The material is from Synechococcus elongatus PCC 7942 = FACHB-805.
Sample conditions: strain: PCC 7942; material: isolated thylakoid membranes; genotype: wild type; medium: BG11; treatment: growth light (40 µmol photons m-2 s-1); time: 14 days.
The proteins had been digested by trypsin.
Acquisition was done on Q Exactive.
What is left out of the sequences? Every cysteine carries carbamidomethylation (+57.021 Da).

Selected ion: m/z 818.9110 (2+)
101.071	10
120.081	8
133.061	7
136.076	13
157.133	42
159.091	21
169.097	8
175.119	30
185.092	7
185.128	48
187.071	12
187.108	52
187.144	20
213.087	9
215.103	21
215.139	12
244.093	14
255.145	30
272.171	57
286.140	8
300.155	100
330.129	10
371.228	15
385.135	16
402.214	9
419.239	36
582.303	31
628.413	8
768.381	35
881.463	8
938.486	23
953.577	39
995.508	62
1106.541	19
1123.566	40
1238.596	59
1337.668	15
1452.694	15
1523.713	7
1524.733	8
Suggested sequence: IADVDQGGLWYFPR - 0.99
PTMs: none
Formula: C77H109N19O21
Monoisotopic mass: 1635.8045 Da
Mass error: +1.8 ppm
Matched intensity: 85%
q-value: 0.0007
Protein: Oxalate decarboxylase (Synpcc7942_2388, Q31KK1)
Protein positions: 126-139
Organism: Synechococcus elongatus
Residues whose order the peaks leave open: none
Fragment annotation:
101.071	10 <immonium Q>
120.081	8 <immonium F>
133.061	7 <unassigned>
136.076	13 <immonium Y>
157.133	42 <a2>
159.091	21 <immonium W>
169.097	8 <unassigned>
175.119	30 <y1>
185.092	7 <unassigned>
185.128	48 <b2>
187.071	12 <int AD>
187.108	52 <int DV-CO>
187.144	20 <unassigned>
213.087	9 <unassigned>
215.103	21 <int DV>
215.139	12 <unassigned>
244.093	14 <int DQ>
255.145	30 <y2-NH3>
272.171	57 <y2>
286.140	8 <int ADV>
300.155	100 <b3>
330.129	10 <int DVD>
371.228	15 <unassigned>
385.135	16 <unassigned>
402.214	9 <y3-NH3>
419.239	36 <y3>
582.303	31 <y4>
628.413	8 <unassigned>
768.381	35 <y5>
881.463	8 <y6>
938.486	23 <y7>
953.577	39 <unassigned>
995.508	62 <y8>
1106.541	19 <y9-NH3>
1123.566	40 <y9>
1238.596	59 <y10>
1337.668	15 <y11>
1452.694	15 <y12>
1523.713	7 <y13>
1524.733	8 <unassigned>